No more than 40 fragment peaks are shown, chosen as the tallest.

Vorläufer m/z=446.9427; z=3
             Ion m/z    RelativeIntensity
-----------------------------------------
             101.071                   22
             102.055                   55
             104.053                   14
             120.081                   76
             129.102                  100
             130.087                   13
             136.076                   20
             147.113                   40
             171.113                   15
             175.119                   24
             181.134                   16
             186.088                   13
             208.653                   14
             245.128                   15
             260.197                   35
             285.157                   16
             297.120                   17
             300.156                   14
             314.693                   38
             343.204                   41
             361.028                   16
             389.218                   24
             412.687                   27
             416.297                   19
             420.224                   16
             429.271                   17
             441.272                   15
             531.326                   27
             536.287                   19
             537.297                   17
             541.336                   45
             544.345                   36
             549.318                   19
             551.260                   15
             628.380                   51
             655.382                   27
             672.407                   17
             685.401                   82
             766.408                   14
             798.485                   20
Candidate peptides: {"KLGIEIGPDLKR": "99%"}
Elemental formula: C60H107N17O17
Theoretical neutral mass: 1337.8031 Da
Error: +2.4 ppm
Share of listed intensity explained: 41%
Cleavages seen: 7 of 11
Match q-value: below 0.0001
Organism: Methanococcus maripaludis
Measured neutral mass: 1337.806 Da
Order taken from the database: K1-L2, G3-E5, L10-K11
Assigned peaks: 102.055 is E immonium, 175.119 is y1, 208.653 is y3(2+), 300.156 is int GIE, 314.693 is y5(2+), 343.204 is y6(2+), 416.297 is y3, 441.272 is parent-NH3(3+), 531.326 is y4, 541.336 is b5, 549.318 is y10(2+), 628.380 is y5, 685.401 is y6, 798.485 is y7
Probably co-isolated: KYPFEQGQVLK [z=3] - 147.113 is y1, 260.197 is y2, 389.218 is b3, 536.287 is b4, 544.345 is y5, 672.407 is y6

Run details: Organisms in this study: Nitratidesulfovibrio vulgaris str. Hildenborough and Methanococcus maripaludis S2. Stationary-phase cells pelleted, washed, sonicated in Tris; 100 µg protein reduced, alkylated and trypsin-digested by protein aggregation capture; peptides analysed by EASY nanoLC1000 with Orbitrap Exploris 480 MS/MS, label-free. Recorded for this sample: treatment: monoculture; material: whole cells; medium: CCMA medium, anaerobic, 37 °C; time: stationary phase. Cleavage enzyme: trypsin. Fragmentation by HCD; spectra measured on Orbitrap Exploris 480.